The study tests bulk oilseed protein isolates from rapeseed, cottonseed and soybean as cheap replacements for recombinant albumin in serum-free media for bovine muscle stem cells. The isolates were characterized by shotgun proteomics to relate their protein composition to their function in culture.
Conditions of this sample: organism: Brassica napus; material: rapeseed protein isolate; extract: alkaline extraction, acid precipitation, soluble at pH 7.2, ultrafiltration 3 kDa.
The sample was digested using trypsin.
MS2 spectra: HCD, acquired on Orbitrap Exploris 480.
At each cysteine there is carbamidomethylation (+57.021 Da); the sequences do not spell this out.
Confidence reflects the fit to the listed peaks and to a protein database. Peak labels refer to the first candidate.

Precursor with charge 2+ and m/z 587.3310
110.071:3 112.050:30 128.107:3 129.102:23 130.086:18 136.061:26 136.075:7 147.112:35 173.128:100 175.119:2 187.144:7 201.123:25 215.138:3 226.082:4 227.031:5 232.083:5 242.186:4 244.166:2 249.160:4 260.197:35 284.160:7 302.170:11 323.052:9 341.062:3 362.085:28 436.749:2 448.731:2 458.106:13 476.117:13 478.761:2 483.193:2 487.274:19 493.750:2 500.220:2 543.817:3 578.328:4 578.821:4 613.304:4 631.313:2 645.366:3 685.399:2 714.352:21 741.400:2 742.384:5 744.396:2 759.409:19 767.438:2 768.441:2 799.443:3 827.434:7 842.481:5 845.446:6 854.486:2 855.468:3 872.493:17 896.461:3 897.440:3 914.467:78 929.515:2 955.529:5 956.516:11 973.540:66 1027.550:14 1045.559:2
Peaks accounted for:
- 147.11: y1
- 260.20: y2
- 645.37: y5
- 759.41: y6
- 872.49: y7
- 436.75: y7²⁺
- 973.54: y8
- 487.27: y8²⁺
- 543.82: y9²⁺
- 201.12: b2
- 302.17: b3
- 685.40: b6
- 799.44: b7
- 914.47: b8
- 1027.55: b9
- 129.10: y1-H2O
- 130.09: y1-NH3
- 242.19: y2-H2O
- 741.40: y6-H2O
- 742.38: y6-NH3
- 854.49: y7-H2O
- 855.47: y7-NH3
- 955.53: y8-H2O
- 956.52: y8-NH3
- 478.76: y8-NH3²⁺
- 284.16: b3-H2O
- 896.46: b8-H2O
- 897.44: b8-NH3
- 448.73: b8-H2O²⁺
- 173.13: a2
- 578.33: parent-H2O²⁺
- 578.82: parent-NH3²⁺
- 187.14: internal IT-CO
- 215.14: internal IT
- 500.22: internal NRND
Best hit: SITINRNDLK
Match confidence: confident, 99%
Modified residues: none
Monoisotopic mass: 1172.6513 Da
Matched intensity: 71%
Backbone bonds with an ion: 9 of 9
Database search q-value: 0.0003
Measured neutral mass: 1172.647 Da